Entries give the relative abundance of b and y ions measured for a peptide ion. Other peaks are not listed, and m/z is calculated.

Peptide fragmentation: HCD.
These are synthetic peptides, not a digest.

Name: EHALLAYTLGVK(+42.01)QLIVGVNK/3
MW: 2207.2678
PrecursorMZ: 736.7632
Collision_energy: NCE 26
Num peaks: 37
147.1128 110 y1
226.1186 50 b4^2
261.1557 639 y2
267.1088 100 b2
338.1459 30 b3
360.2242 120 y3
417.2456 999 y4
450.2347 100 b8^2
451.2299 120 b4
516.3140 659 y5
520.8268 460 y9^2
535.2875 140 b10^2
564.3140 190 b5
570.3610 120 y10^2
598.8717 30 y11^2
629.3981 589 y6
635.3511 360 b6
655.4138 150 y12^2
669.8745 140 b12^2
733.9037 370 b13^2
742.4822 609 y7
790.4457 440 b14^2
798.4145 410 b7
846.9878 40 b15^2
870.5407 829 y8
896.5220 30 b16^2
899.4622 360 b8
925.0327 30 b17^2
1012.5462 170 b9
1040.6462 729 y9
1069.5676 569 b10
1139.7147 140 y10
1168.6361 400 b11
1196.7361 539 y11
1309.8202 40 y12
1338.7416 110 b12
1466.8002 30 b13

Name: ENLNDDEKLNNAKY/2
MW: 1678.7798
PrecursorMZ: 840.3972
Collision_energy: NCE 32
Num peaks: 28
182.0812 40 y1
244.0928 999 b2
310.1761 569 y2
357.1768 150 b3
381.2133 130 y3
471.2198 20 b4
495.2562 100 y4
547.7775 20 y9^2
586.2467 20 b5
605.2910 20 y10^2
609.2991 190 y5
662.3124 70 y11^2
718.8544 100 y12^2
722.3832 140 y6
749.8602 30 b13^2
775.8759 30 y13^2
830.3163 20 b7
850.4781 80 y7
958.4113 10 b8
979.5208 80 y8
1071.4952 40 b9
1094.5476 80 y9
1185.5382 30 b10
1209.5746 110 y10
1299.5812 20 b11
1323.6176 170 y11
1370.6183 40 b12
1436.7015 40 y12

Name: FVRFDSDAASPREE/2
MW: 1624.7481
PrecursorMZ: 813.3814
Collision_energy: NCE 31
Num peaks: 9
530.2569 166 y4
665.3406 500 b5
675.3335 166 b12^2
739.8472 333 y13^2
759.3632 999 y7
867.3995 833 b7
961.4221 500 y9
1096.5059 333 b10
1223.5175 333 y11

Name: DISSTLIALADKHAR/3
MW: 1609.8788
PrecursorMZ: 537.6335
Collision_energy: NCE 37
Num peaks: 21
175.1190 80 y1
229.1183 200 b2
246.1561 50 y2
316.1503 40 b3
349.1906 50 y6^2
383.2150 120 y3
405.7327 60 y7^2
441.2512 160 y8^2
497.7932 180 y9^2
511.3099 380 y4
554.3353 110 y10^2
604.8591 60 y11^2
626.3369 180 y5
648.3751 80 y12^2
683.3723 30 b13^2
691.8912 230 y13^2
697.3740 420 y6
810.4581 480 y7
881.4952 999 y8
994.5792 390 y9
1107.6633 60 y10